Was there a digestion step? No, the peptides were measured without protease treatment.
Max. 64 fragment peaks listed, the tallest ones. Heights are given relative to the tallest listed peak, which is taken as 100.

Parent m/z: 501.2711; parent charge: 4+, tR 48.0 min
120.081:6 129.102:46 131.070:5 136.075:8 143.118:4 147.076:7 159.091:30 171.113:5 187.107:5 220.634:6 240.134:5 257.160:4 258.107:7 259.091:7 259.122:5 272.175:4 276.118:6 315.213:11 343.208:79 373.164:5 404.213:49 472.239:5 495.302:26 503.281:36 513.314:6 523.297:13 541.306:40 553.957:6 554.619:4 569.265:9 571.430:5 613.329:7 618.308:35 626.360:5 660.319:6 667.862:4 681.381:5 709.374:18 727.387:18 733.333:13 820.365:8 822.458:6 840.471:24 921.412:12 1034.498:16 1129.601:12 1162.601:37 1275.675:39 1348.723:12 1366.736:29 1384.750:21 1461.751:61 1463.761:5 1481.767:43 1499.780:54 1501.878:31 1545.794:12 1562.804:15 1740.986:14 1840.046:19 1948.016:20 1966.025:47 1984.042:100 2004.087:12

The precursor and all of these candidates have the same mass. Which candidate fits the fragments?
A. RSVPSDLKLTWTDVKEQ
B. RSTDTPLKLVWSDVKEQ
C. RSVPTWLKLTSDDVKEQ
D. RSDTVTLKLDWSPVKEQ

C

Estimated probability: 99%
Assigned peaks:
mz,ion
343.21,b3
1461.75,y12
1499.78,b13
404.21,y3
1481.77,b13-H2O
541.31,b5
1275.68,y11
1162.60,y10
503.28,y4
618.31,y5
159.09,immonium W
1366.74,b12-H2O
840.47,b7
1384.75,b12
727.39,b6
709.37,b6-H2O
1034.50,y9
1562.80,y13
523.30,b5-H2O
733.33,y6
921.41,y8
315.21,a3
820.37,y7
259.09,y2-NH3
258.11,y2-H2O
147.08,y1
513.31,a5
553.96,y14+++
220.63,b4++
276.12,y2
822.46,b7-H2O
626.36,b11-H2O++
187.11,int(SV)
472.24,int(DVKE)